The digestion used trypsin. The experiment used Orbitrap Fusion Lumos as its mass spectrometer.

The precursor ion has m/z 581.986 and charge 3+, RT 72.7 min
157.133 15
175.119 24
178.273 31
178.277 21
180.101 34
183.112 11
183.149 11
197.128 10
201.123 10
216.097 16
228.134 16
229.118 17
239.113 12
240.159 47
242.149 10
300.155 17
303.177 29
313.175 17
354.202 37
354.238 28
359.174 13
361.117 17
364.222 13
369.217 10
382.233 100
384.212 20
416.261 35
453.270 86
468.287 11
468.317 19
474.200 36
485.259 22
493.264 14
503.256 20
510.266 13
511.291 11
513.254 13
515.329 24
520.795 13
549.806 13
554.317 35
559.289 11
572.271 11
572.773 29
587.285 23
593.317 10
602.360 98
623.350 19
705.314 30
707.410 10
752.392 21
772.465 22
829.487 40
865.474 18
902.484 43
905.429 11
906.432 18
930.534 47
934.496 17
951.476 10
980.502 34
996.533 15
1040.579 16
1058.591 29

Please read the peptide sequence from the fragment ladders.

The precursor at m/z 581.986, charge 3+, has a neutral mass of 1742.936 Da.

y ions: C-terminus first, starting mass water plus a proton (19.018):
y1 175.119: +156.101 = R
y2 303.177: +128.058 = Q
y3 416.261: +113.084 = L/I
y4 515.329: +99.068 = V
y5 602.360: +87.031 = S
y(n) 772.465: +170.105 = a mass that would fit A + V, or G + L/I
y(n) 829.487: +57.022 = G
y(n) 930.534: +101.047 = T
y(n) 1058.591: +128.057 = Q
Delta (MH+ - last y): 685.35 = a gap that this step does not resolve

Stepping through the b ions from the N-terminus, beginning from a proton (1.007):
b2 229.118: +228.111 = a mass that would fit D + L/I, or E + V, or M + P
b4 474.200: +245.082 = a mass that would fit M + N
b5 587.285: +113.085 = L/I

Given the precursor mass, the b ion at 587.285 and the y ion at 1058.591 break bonds that are 99.07 apart: V

Reading, N- to C-terminus: <228.111><245.082>LVQTG<170.105>SVLQR (unresolved stretches are given as masses). Read L as L or I.

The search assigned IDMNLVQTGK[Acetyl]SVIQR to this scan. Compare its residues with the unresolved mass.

228.111 = ID (calculated 228.111)
245.082 = MN (calculated 245.083)
170.105 = K[Acetyl] (calculated 170.106)
Total: 1742.935 Da calculated, 1742.936 Da from the precursor.

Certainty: 90%
Peak assignments: 175.119 = y1; 201.123 = a2; 229.118 = b2; 303.177 = y2; 359.174 = internal-MNL; 361.117 = internal-DMN; 416.261 = y3; 474.200 = b4; 515.329 = y4; 520.795 = y9-H2O 2+; 559.289 = a5; 587.285 = b5; 602.360 = y5; 772.465 = y6; 829.487 = y7; 930.534 = y8; 1040.579 = y9-H2O; 1058.591 = y9